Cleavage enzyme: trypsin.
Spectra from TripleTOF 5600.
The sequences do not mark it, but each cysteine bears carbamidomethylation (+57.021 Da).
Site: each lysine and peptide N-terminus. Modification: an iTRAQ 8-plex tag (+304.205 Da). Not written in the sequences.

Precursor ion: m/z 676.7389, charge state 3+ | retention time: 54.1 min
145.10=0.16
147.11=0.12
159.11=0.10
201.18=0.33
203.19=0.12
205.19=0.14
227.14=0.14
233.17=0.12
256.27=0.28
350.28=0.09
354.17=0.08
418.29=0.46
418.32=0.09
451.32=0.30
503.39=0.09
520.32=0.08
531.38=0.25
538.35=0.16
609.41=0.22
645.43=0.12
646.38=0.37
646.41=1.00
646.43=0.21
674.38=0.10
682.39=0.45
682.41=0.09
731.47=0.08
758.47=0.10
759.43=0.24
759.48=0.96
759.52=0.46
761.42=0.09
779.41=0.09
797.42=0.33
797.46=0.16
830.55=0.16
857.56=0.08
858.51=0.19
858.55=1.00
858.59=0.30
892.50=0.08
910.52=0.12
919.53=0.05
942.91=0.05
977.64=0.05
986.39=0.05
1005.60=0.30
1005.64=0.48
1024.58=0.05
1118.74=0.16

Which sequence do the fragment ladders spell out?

For the precursor at m/z 676.7389 in charge state 3+, the neutral mass is 2027.195 Da.

y ladder (C-terminus first), start = water + proton (19.018):
y1 451.32: +432.30 = K(+304.21)
y2 538.35: +87.03 = S
y4 682.41: +144.06 = a gap consistent with G + S
y5 797.42: +115.01 = D
y6 910.52: +113.10 = L/I
Whole peptide (MH+) minus the last y ion: 1117.68 = unidentified residues

b series | from N-terminus | start H+ (1.007):
b1 418.29: +417.28 = L/I with the terminal +304.21
b2 531.38: +113.09 = L/I
b3 646.41: +115.03 = D
b4 759.48: +113.07 = L/I
b5 858.55: +99.07 = V

Given the precursor mass, the b ion at 858.55 and the y ion at 910.52 break bonds that are 260.14 apart: a gap consistent with F + L/I, or L/I + M(+15.99)

What the steps support is LLDLV[260.14 Da]LD[144.06 Da]SK; they leave the rest open. L is written for L/I.

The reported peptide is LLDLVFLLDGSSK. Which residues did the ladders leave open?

FL weighs 260.152, for the gap of 260.14.
GS weighs 144.053, for the gap of 144.06.
The peptide's calculated mass is 2027.213 Da.

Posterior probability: 0.99
Peak assignments:
418.29 → b1
451.32 → y1
503.39 → a2
531.38 → b2
538.35 → y2
646.41 → b3
682.41 → y4
759.48 → b4
779.41 → y5-H2O
797.42 → y5
797.46 → y12-NH3^2
858.55 → b5
892.50 → y6-H2O
910.52 → y6
1005.60 → y7-H2O
1005.64 → b6